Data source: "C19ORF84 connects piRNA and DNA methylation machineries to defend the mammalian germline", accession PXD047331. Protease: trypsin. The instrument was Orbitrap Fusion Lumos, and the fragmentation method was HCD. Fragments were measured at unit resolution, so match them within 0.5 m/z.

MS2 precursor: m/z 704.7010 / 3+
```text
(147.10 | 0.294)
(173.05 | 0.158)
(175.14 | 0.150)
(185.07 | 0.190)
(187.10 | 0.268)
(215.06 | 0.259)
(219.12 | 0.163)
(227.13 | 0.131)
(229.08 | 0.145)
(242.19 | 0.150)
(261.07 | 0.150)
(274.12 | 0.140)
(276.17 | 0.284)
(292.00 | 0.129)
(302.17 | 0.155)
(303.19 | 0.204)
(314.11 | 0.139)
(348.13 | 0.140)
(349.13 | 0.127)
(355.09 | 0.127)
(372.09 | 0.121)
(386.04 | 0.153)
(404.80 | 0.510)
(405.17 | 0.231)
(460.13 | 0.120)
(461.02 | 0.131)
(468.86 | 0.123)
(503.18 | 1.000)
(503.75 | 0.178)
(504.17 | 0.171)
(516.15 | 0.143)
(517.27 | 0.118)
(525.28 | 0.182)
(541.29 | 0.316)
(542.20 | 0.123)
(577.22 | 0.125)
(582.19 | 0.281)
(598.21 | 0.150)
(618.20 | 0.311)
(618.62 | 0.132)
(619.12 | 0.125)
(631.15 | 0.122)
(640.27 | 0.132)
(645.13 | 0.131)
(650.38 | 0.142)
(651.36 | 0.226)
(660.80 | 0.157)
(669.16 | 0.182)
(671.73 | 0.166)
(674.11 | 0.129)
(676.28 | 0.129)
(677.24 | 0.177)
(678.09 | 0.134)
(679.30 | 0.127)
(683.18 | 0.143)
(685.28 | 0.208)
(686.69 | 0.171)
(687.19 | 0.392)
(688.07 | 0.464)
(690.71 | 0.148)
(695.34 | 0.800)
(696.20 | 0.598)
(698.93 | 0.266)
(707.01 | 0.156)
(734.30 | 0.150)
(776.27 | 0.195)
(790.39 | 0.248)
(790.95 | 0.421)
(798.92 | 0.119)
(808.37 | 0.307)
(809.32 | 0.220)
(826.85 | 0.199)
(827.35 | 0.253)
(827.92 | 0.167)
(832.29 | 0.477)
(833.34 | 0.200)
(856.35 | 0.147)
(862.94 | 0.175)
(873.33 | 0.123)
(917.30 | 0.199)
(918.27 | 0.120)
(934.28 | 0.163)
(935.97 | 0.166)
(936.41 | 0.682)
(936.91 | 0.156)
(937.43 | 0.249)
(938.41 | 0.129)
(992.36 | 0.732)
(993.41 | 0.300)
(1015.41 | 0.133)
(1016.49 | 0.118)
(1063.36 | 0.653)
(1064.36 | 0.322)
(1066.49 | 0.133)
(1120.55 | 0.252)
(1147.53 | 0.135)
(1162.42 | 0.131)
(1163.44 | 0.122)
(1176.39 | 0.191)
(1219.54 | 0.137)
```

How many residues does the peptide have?
18 residues in total.

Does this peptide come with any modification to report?
Yes - carbamidomethylation on C11.

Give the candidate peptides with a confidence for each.
HTFPVLLQLAC[Carbamidomethyl]DVDQVTR
Estimated confidence: secure

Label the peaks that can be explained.
175.14: y(1); 276.17: y(2); 503.18: y(4); 618.20: y(5); 832.29: y(7); 992.36: y(8); 1063.36: y(9); 1176.39: y(10); 386.04: b(3); 242.19: b(4)(2+); 582.19: b(5); 695.34: b(6); 348.13: b(6)(2+); 808.37: b(7); 404.80: b(7)(2+); 936.41: b(8); 468.86: b(8)(2+); 525.28: b(9)(2+); 1120.55: b(10); 677.24: b(6)-18; 790.39: b(7)-18; 833.34: y(7) 13C; 993.41: y(8) 13C; 1064.36: y(9) 13C